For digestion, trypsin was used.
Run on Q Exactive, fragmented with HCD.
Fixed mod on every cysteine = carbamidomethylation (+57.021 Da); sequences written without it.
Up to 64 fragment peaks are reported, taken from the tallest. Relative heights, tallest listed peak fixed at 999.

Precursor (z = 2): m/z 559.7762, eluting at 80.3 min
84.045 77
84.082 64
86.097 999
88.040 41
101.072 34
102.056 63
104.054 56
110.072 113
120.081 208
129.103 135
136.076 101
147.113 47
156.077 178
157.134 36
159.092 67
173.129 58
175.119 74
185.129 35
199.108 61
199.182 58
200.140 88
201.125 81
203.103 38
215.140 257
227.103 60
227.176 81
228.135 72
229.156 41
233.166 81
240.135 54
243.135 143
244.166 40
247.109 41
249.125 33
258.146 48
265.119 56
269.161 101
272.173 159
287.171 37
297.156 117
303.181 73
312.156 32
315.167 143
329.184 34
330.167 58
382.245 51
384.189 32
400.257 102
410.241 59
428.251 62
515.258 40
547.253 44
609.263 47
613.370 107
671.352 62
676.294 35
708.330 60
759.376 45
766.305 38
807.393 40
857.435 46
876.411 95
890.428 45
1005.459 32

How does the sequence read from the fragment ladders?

For precursor m/z 559.7762 and charge 2+: neutral mass 1117.538 Da.

The y series goes from the C-terminus, and its starting value is water plus a proton (19.018):
y1 156.077: +137.059 = H
y2 269.161: +113.084 = L/I
y3 384.189: +115.028 = D
y4 547.253: +163.064 = Y
y5 676.294: +129.041 = E
y7 876.411: +200.117 = possibly L/I + S, or T + V
y8 1005.459: +129.048 = E
Intact peptide (MH+) less the final y ion: 113.09 = L/I

b series, N-terminal residue first, counted from a proton (1.007):
b2 243.135: +242.128 = possibly E + L/I, or K + N
b3 330.167: +87.032 = S

Between the cleavages of b 330.167 and y 676.294, by the precursor mass: 113.09 = L/I

Peptide: IESLEYDLH | calculated mass: 1117.529 Da. The masses do not tell L from I, so that choice is not read from the ladders.

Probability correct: 0.99
Peak assignments: E-H2O immonium = 84.05; L/I immonium = 86.10; D immonium = 88.04; E immonium = 102.06; H immonium = 110.07; Y immonium = 136.08; y1+ = 156.08; int. SL-CO = 173.13; int. SL = 201.13; a2+ = 215.14; b2+ = 243.14; y2+ = 269.16; b3-H2O+ = 312.16; b3+ = 330.17; y3+ = 384.19; y4+ = 547.25; y5+ = 676.29; y7+ = 876.41; y8+ = 1005.46